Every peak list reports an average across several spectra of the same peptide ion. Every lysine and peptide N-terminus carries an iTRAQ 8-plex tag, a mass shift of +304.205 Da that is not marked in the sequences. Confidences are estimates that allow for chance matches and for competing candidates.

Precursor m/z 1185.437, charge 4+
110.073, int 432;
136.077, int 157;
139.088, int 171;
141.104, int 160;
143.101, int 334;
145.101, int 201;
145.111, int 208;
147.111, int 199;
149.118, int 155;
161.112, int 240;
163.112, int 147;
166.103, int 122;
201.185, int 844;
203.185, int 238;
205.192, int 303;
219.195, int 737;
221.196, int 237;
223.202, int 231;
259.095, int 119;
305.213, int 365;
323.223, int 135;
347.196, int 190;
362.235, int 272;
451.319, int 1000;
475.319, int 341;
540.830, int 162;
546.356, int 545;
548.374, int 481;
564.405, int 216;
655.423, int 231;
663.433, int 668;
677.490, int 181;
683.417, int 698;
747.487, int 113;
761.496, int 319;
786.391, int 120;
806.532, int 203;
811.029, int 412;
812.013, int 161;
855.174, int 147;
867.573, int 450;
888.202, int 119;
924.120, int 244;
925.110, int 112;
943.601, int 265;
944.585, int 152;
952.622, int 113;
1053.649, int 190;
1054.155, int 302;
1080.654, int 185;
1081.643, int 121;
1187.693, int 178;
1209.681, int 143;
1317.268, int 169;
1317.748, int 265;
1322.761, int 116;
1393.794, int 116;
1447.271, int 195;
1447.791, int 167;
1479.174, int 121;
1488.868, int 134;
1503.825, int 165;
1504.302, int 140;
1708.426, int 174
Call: GLAHPLKPVVLLGSN[Deamidated]GLTEGVLAEIEQALEHHELIK (confidence 0.99)
Protein's organism: Escherichia coli | Residues whose order the peaks leave open: P5-K7, P8-V9, S14-N15, G16-G20, L22-Q27
Labelled peaks: 110.073 is immonium H, 305.213 is whole tag, 362.235 is b1, 451.319 is y1, 475.319 is b2, 540.830 is y6(2+), 546.356 is b3, 564.405 is y2, 655.423 is a4, 663.433 is b7(2+), 677.490 is y3, 683.417 is b4, 761.496 is b9(2+), 806.532 is y4, 811.029 is b10(2+), 855.174 is b20(3+), 867.573 is b11(2+), 888.202 is b21(3+), 924.120 is b12(2+), 943.601 is y5, 952.622 is b13(2+), 1053.649 is b15(2+), 1054.155 is b15(2+) M+1, 1080.654 is y6, 1081.643 is y6 M+1, 1209.681 is y7, 1322.761 is y8, 1393.794 is y9

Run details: The specimen is from Escherichia coli. Which fragmentation method? HCD.